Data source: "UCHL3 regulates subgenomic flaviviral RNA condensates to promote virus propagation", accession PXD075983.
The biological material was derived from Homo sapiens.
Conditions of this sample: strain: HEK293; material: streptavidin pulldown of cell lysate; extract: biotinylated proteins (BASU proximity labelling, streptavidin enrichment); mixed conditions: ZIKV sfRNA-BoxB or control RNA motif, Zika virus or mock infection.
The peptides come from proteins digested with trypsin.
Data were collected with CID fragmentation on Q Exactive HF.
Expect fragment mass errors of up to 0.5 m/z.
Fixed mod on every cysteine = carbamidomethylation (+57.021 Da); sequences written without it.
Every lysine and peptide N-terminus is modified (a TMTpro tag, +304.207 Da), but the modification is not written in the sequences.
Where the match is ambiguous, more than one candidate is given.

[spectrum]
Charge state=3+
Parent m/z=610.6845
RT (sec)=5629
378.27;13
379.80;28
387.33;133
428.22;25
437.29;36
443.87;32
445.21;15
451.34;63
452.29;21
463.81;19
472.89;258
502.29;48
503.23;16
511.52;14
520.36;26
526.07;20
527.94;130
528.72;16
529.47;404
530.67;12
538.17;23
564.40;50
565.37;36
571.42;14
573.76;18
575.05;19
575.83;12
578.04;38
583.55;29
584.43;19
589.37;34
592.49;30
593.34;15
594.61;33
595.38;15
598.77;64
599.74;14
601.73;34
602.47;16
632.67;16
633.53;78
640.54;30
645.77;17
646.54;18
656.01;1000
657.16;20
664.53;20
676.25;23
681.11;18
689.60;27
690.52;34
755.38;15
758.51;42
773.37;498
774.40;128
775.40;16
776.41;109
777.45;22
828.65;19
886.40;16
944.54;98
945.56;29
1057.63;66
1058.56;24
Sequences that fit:
1. LLASSPALPSSGAQAR (0.99)
Mass error: -0.8 ppm
Intensity explained: 74%
Backbone bonds with an ion: 6 of 15
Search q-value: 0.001
From protein: G2 and S phase-expressed protein 1 (GTSE1, Q9NYZ3)
Protein positions: 183-198
Ions assigned: b(11)-H2O++ (656.01) | y(8) (773.37) | b(8)++ (529.47) | b(7)++ (472.89) | y(8)++ (387.33) | y(11)++ (527.94) | y(8) M+1 (774.40) | b(5) (776.41) | b(7) (944.54) | b(8) (1057.63) | y(5) (502.29) | b(5)-H2O (758.51) | y(6) (589.37) | y(9)++ (443.87) | b(7) M+1 (945.56) | b(8)-H2O++ (520.36) | y(4)-NH3 (428.22) | b(8) M+1 (1058.56) | y(7) (676.25) | b(5) M+1 (777.45) | y(5) M+1 (503.23)